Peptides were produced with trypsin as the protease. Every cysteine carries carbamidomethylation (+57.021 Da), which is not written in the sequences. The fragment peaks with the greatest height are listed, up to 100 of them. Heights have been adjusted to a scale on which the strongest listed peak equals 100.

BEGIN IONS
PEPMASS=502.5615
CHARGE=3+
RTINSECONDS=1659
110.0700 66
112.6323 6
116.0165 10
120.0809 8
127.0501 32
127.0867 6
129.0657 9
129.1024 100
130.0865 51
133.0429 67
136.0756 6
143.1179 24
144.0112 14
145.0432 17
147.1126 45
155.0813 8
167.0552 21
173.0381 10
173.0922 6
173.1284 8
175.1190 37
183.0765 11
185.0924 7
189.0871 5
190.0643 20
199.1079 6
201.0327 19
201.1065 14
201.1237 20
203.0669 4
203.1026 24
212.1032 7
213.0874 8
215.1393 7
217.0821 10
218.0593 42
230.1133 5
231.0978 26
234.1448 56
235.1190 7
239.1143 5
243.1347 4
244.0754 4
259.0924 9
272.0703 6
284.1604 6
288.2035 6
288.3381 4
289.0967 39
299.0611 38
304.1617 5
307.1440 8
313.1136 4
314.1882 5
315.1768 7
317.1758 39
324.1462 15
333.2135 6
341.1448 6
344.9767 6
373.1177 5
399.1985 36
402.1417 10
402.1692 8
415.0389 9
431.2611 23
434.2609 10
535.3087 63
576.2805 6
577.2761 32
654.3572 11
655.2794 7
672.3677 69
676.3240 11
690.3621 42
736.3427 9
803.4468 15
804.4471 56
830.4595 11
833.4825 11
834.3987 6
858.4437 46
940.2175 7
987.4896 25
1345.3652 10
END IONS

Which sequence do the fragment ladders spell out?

The uncharged mass of the precursor at m/z 502.5615 (3+) is 1504.663 Da.

From a start of water plus a proton (19.018), the y ions read from the C-terminal end:
y1 147.1126: +128.0948 = K
y2 234.1448: +87.0322 = S
y3 333.2135: +99.0687 = V
y4 434.2609: +101.0474 = T
y5 535.3087: +101.0478 = T
y6 672.3677: +137.0590 = H
y7 858.4437: +186.0760 = W
y8 987.4896: +129.0459 = E
MH+ - last y ion: 518.18 = a gap, not read here

b ladder as read from the N-terminus, with a proton (1.007) as the base:
b2 218.0593: +217.0520 = a gap (could be C(+57.02) + G, in either order)
b3 289.0967: +71.0374 = A

The complement of y 987.4896 lies 230.09 from b 289.0967: a gap (could be E + T, or M + V, in either order)

These steps get as far as <gap 217.0520>A<gap 230.09>EWHTTVSK, leaving the gaps open.

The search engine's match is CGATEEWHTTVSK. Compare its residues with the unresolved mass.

- C[+57.0215]G: calculated 217.052, observed 217.0520
- TE: calculated 230.090, observed 230.09
Its calculated mass is 1504.662 Da, and the precursor gives 1504.663.

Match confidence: high
Fragment annotation: 147.11 y1 | 234.14 y2 | 333.21 y3 | 434.26 y4 | 535.31 y5 | 672.37 y6 | 858.44 y7 | 987.49 y8 | 218.06 b2 | 289.10 b3 | 129.10 y1-H2O | 130.09 y1-NH3 | 654.36 y6-H2O | 133.04 a1 | 190.06 a2 | 212.10 GAT-H2O internal | 230.11 GAT internal | 110.07 imm. H